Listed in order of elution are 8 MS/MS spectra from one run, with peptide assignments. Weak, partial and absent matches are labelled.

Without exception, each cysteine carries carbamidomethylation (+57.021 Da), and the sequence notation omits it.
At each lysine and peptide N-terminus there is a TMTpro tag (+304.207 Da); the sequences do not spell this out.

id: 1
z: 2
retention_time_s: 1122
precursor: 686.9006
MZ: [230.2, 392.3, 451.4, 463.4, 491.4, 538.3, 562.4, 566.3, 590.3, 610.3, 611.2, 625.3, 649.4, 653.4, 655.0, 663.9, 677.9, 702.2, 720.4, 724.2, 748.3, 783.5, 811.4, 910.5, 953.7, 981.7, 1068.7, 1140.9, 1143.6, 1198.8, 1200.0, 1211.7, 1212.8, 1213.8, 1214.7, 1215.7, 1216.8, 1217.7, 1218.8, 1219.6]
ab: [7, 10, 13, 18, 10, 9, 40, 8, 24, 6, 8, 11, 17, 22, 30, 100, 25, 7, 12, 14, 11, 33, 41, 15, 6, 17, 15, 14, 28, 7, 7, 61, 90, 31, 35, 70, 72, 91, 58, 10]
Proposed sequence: SAVSASS(fo)K
Probability: 0.45
Other possibilities: SAVSAS(fo)SK 0.45
The site of the modification is ambiguous.
Peak annotations (best match): [(392.3, "b1"), (451.4, "y1"), (463.4, "b2"), (491.4, "y7(2+)"), (562.4, "b3"), (566.3, "y2"), (649.4, "b4"), (653.4, "y3"), (677.9, "p-H2O(2+)"), (720.4, "b5"), (811.4, "y5"), (910.5, "y6"), (981.7, "y7")]

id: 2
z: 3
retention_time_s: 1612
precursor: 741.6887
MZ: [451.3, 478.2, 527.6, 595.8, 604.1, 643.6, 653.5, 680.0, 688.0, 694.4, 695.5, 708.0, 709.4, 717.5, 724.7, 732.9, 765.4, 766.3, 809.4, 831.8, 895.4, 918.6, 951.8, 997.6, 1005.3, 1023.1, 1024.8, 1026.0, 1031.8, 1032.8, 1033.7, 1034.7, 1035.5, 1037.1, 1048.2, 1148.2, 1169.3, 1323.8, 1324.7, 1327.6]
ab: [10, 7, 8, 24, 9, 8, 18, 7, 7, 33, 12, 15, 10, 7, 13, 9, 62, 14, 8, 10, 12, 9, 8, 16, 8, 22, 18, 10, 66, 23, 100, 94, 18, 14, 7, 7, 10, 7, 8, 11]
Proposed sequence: EQINEDTEEDGGEK with a sodium ion in place of a proton (+21.982 Da) (unlocalised)
Probability: 0.90
Peak annotations: [(451.3, "y1"), (595.8, "y8(2+)"), (643.6, "b8(2+)"), (653.5, "y9(2+)"), (694.4, "y4"), (695.5, "y4+i"), (708.0, "b9(2+)"), (765.4, "b10(2+)"), (809.4, "y5"), (831.8, "y12(2+)"), (895.4, "y13(2+)"), (918.6, "b5"), (1033.7, "b6")]

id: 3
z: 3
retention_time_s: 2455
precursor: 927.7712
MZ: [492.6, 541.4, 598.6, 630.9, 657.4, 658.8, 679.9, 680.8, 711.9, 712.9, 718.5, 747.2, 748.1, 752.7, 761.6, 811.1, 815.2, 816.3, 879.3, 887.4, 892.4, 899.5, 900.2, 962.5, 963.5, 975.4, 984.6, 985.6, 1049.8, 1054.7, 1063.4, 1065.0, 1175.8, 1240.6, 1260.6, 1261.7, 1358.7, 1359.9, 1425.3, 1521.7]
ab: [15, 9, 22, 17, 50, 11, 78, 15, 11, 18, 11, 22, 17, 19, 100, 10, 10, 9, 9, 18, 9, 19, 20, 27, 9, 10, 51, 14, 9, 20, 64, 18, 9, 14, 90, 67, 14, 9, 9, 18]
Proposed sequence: HDNQGGAPNYYPNSFSAPEQQR
Probability: 0.99
Mods: only the fixed ones
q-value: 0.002
Residues whose order the peaks leave open: H1-A7, P12-S14, F15-A17, P18-Q20, Q21-R22
Peak annotations: [(541.4, "b8(2+)"), (598.6, "b9(2+)"), (630.9, "y11(2+)"), (657.4, "y5"), (679.9, "b10(2+)"), (761.6, "b11(2+)"), (899.5, "y15(2+)"), (962.5, "y8"), (1063.4, "b17(2+)"), (1240.6, "b20(2+)"), (1260.6, "y11"), (1261.7, "y11+i"), (1358.7, "b10"), (1521.7, "b11")]

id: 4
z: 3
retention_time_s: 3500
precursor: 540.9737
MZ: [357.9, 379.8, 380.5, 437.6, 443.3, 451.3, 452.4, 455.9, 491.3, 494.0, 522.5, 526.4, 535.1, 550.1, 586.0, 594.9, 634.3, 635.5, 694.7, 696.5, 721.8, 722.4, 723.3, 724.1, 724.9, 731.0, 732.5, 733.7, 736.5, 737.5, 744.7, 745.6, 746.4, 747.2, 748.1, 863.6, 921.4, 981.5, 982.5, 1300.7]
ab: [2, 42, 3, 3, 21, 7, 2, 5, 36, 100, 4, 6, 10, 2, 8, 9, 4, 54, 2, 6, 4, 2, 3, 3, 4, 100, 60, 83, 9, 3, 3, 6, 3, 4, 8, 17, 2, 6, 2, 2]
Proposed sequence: QSDLDTLAK plus a sodium ion in place of a proton (+21.982 Da), site not determined
Probability: 0.90
Peak annotations: [(437.6, "y5(2+)"), (443.3, "b5(2+)"), (451.3, "y1"), (452.4, "y1+i"), (494.0, "y6(2+) or b6(2+)"), (522.5, "y2"), (535.1, "p-H2O(3+)"), (586.0, "b8(2+) or y8-H2O(2+)"), (594.9, "y8(2+)"), (635.5, "y3"), (736.5, "y4"), (737.5, "y4+i")]

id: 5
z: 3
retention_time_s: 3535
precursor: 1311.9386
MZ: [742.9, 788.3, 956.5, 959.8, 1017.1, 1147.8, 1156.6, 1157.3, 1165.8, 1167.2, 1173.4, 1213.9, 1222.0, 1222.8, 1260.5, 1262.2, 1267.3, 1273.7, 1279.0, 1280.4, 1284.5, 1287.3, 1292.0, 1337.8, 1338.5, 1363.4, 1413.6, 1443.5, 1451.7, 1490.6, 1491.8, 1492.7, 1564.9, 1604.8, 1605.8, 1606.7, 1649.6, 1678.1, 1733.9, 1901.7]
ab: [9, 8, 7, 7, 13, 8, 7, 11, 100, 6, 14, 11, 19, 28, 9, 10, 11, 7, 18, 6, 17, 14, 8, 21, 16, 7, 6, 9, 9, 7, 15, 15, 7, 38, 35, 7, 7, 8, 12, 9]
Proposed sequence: QADVADQQTTELPAENGETENQSPAS(ph)EEEK
Probability: 0.60
Other possibilities: QADVADQQTTELPAENGETENQS(ph)PASEEEK 0.20
The site of the modification is ambiguous.
Peak annotations (best match): [(959.8, "y14(2+)"), (1017.1, "y15(2+)"), (1165.8, "y18(2+)"), (1173.4, "y7 or y19-H3PO4(2+)"), (1222.0, "y19(2+)"), (1260.5, "y8"), (1273.7, "b21(2+)"), (1337.8, "b22(2+)"), (1338.5, "y22-H3PO4(2+)"), (1451.7, "y23(2+)"), (1491.8, "b11"), (1492.7, "b11+i"), (1604.8, "b12"), (1605.8, "b12+i"), (1678.1, "b28(2+)"), (1901.7, "y14-NH3 or b15")]

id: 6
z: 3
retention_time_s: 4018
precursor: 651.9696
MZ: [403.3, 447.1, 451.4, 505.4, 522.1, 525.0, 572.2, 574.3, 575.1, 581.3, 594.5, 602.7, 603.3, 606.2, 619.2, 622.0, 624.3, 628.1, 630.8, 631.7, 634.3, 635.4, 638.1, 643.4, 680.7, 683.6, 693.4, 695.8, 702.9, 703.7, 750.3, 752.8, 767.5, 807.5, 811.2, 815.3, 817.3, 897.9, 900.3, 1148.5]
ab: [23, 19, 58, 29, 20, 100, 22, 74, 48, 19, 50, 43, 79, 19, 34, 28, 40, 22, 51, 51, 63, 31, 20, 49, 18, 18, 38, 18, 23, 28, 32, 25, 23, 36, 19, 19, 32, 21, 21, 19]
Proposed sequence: DQAWSGVVGGPTDCSN
Probability: 0.90
Mods: only the fixed ones
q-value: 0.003
Residues whose order the peaks leave open: D1-A3, S5-V8, P11-N16
Peak annotations: [(403.3, "b4(2+)"), (574.3, "b8(2+)"), (603.3, "b9(2+)"), (619.2, "b3"), (693.4, "y6"), (750.3, "y7"), (807.5, "y8")]

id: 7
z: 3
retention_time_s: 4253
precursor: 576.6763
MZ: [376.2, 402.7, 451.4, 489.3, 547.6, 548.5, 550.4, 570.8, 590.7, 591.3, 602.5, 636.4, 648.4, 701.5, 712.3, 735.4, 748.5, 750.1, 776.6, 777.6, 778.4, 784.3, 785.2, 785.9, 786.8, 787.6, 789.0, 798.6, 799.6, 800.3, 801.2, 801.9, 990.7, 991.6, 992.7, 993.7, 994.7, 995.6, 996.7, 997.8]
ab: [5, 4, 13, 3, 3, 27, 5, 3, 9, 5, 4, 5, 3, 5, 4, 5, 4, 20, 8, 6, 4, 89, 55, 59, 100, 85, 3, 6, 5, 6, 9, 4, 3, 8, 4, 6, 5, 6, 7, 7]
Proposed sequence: PSFVSAMRPK
Probability: 0.75
Peak annotations: [(451.4, "y1"), (489.3, "b2"), (548.5, "y2"), (590.7, "b8(2+)"), (636.4, "b3"), (735.4, "b4"), (993.7, "y6")]

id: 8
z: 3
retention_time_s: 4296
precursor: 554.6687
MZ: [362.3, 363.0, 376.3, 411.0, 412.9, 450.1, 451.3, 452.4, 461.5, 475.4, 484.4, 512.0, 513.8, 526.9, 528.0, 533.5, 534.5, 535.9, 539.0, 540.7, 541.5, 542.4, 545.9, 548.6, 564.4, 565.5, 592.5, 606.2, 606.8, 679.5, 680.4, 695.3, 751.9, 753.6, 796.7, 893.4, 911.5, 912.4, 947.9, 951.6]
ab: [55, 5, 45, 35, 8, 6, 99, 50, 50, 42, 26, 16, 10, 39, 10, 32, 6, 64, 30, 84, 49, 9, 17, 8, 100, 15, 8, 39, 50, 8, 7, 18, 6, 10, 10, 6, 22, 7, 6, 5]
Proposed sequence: VHPIS(fo)TMIK
Probability: 0.55
Other possibilities: VHPIST(fo)MIK 0.35
The site of the modification is ambiguous.
Peak annotations (best match): [(376.3, "a1 or b4(2+)"), (451.3, "y1"), (475.4, "b6-H2O(2+)"), (484.4, "b6(2+)"), (541.5, "b2"), (542.4, "b2+i"), (564.4, "y2"), (565.5, "y2+i"), (606.8, "b8(2+)"), (695.3, "y3"), (796.7, "y4"), (893.4, "y5-H2O"), (911.5, "y5"), (912.4, "y5+i")]

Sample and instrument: Sample species: Mus musculus. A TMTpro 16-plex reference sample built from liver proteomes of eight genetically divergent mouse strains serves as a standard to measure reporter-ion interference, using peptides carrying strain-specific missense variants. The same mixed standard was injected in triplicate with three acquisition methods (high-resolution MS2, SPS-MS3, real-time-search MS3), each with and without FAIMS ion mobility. Protease for the digest: trypsin. Spectra were acquired by CID fragmentation; the instrument was Orbitrap Eclipse. The fragment scans are low resolution (about ±0.5 m/z).